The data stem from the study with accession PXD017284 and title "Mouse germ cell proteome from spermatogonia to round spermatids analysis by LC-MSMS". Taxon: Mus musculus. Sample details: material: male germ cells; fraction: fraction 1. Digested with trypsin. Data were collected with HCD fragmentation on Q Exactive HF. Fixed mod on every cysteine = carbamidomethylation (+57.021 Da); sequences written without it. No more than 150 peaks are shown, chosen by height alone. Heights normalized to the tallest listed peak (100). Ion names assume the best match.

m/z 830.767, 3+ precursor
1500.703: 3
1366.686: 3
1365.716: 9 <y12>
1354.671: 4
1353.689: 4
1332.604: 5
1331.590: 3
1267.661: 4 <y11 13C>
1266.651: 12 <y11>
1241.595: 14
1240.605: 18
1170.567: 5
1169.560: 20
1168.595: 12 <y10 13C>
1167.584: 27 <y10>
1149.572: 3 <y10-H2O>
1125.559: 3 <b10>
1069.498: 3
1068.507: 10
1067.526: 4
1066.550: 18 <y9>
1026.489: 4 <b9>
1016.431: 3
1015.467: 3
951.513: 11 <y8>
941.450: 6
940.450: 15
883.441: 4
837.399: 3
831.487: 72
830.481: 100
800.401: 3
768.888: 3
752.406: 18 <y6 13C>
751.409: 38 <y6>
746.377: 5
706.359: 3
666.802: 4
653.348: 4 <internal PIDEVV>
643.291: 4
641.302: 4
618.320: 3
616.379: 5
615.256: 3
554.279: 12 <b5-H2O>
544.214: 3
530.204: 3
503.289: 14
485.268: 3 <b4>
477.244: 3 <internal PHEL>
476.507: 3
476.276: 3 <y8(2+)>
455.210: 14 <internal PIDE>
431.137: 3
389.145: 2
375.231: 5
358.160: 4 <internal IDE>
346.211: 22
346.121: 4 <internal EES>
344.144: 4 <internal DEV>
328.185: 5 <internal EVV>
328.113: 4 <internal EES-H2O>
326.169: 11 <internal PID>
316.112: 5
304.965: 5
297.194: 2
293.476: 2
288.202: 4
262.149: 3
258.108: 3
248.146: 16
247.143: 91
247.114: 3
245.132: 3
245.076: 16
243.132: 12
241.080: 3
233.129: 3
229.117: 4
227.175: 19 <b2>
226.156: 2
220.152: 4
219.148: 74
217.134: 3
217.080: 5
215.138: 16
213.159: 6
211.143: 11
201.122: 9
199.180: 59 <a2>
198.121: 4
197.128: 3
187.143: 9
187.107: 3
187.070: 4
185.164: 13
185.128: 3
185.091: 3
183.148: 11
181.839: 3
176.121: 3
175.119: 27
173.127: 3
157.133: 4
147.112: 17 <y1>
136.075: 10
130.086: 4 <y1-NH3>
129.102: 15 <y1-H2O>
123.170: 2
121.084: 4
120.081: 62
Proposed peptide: LIEESPIDEVVVTN(+0.98)TVPHELQK (probable, 90%)
Chemical formula: C110H180N26O39; Calculated mass: 2489.2901 Da; Matched intensity: 28%; Bonds covered: 10 of 21; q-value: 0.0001; Protein match: Phosphoribosyl pyrophosphate synthase-associated protein 1 (Prpsap1, Q9D0M1); Protein's organism: Mus musculus